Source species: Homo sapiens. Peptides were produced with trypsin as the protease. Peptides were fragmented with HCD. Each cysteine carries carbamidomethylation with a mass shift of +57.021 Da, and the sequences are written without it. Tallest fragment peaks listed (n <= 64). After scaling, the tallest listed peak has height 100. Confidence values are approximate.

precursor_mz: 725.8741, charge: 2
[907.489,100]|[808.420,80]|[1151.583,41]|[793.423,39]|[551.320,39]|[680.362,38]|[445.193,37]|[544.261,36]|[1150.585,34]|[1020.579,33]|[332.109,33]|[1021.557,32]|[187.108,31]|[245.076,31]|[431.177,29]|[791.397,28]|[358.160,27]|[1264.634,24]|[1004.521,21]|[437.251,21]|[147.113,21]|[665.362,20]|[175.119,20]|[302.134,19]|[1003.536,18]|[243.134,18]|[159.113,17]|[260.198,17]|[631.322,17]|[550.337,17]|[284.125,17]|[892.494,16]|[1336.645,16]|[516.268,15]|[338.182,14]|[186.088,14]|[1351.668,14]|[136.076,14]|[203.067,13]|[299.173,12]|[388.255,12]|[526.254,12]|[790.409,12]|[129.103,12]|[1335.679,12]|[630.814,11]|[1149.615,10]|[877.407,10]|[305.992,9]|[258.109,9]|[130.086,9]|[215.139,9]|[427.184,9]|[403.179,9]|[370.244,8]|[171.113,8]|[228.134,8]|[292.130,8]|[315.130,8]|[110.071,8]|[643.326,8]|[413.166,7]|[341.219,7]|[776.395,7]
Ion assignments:
mz,ion
147.113,y1
260.198,y2
388.255,y3
551.320,y4
680.362,y5
808.420,y6
907.489,y7
1020.579,y8
1149.615,y9
1264.634,y10
1351.668,y11
187.108,b2
302.134,b3
431.177,b4
544.261,b5
643.326,b6
129.103,y1-H2O
130.086,y1-NH3
370.244,y3-H2O
791.397,y6-NH3
284.125,b3-H2O
413.166,b4-H2O
526.254,b5-H2O
159.113,a2
403.179,a4
516.268,a5
203.067,internal-SD
215.139,internal-EL-CO
228.134,internal-VQ
243.134,internal-EL
245.076,internal-DE
258.109,internal-QQ(+0.98)
292.130,internal-YQ
332.109,internal-SDE
341.219,internal-LVQ
358.160,internal-DEL
445.193,internal-SDEL
136.076,immonium Y
First choice: VSDELVQQ(+0.98)YQIK [0.98]
PTMs: deamidation on Q8
Calculated mass: 1449.7351 Da
Precursor mass error: -1.0 ppm
Protein match: Mediator of RNA polymerase II transcription subunit 13 (MED13, Q9UHV7)
Position in protein: 667-678
Protein's organism: Homo sapiens
Measured neutral mass: 1449.734 Da
Stretches of unproven order: none